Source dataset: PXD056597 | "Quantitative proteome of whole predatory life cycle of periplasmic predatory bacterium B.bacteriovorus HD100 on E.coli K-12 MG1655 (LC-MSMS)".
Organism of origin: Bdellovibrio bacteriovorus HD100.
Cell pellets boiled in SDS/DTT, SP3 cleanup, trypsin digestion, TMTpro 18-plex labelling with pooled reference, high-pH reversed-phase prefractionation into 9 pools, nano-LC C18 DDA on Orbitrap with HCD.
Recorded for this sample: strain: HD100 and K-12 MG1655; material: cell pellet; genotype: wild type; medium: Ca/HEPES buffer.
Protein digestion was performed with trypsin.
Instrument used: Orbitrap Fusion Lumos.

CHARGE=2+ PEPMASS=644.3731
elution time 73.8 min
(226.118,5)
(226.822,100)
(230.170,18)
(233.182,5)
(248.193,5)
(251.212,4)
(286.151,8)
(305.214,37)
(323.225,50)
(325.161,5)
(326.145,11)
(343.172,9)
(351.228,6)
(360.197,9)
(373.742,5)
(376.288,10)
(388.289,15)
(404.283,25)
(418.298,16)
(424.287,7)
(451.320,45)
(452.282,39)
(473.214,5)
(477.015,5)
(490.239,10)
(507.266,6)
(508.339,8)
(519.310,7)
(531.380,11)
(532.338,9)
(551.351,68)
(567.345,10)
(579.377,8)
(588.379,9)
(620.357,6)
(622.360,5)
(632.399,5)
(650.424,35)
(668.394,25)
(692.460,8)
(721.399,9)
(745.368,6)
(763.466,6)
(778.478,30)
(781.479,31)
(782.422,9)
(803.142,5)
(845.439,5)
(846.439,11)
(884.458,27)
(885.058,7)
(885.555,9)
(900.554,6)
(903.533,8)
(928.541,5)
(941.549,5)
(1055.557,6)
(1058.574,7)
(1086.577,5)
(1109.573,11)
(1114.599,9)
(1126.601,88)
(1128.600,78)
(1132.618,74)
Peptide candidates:
  [+304.2071]-VYTLFGQR (near certain)
Error: +0.7 ppm; Explained intensity: 21%; Backbone bonds with an ion: 5 of 7; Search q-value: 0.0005; Protein match: Putative hemagglutinin/hemolysin-related protein (Bd0209, Q6MR86); Protein positions: 1244-1251; Measured neutral mass: 1286.732 Da
Peak labels: y2-NH3+ 286.151 | tag ion 305.214 | y3-NH3+ 343.172 | y3+ 360.197 | a1+ 376.288 | b1+ 404.283 | y4-NH3+ 490.239 | y4+ 507.266 | b2+ 567.345 | y5+ 620.357 | b3+ 668.394 | y6+ 721.399 | b4-H2O+ 763.466 | b4+ 781.479 | y7+ 884.458 | a5+ 900.554 | b5+ 928.541